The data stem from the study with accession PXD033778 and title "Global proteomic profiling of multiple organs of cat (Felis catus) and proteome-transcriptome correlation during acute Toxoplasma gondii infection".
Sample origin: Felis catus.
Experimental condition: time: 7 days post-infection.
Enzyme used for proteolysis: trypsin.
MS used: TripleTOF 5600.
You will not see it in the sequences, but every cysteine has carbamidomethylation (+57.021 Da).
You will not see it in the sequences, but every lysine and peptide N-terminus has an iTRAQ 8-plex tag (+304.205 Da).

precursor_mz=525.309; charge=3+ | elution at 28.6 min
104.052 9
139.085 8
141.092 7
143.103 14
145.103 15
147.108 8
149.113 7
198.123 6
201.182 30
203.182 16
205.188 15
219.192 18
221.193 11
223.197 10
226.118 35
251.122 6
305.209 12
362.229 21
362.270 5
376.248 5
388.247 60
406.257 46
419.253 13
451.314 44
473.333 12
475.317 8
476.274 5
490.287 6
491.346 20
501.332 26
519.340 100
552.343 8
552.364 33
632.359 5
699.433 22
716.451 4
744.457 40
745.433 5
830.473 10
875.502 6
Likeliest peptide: TLPQMFTK [0.99]
Calculated monoisotopic mass: 1572.9159 Da
Backbone bonds with an ion: 6 of 7
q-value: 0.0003
Protein match: SEC24 homolog A, COPII coat complex component (SEC24A, A0ABI7ZL66)
Position in protein: 607-614
Organism: Felis catus
Precursor neutral mass: 1572.905 Da
Fragment ions: {"y1": 451.314, "y2": 552.364, "y3": 699.433, "y4": 830.473, "b1": 406.257, "b2": 519.340, "b4": 744.457, "b5": 875.502, "b2-H2O": 501.332, "a2": 491.346, "int PQ-CO": 198.123, "int PQ": 226.118, "imm. M": 104.052, "cleaved tag": 305.209}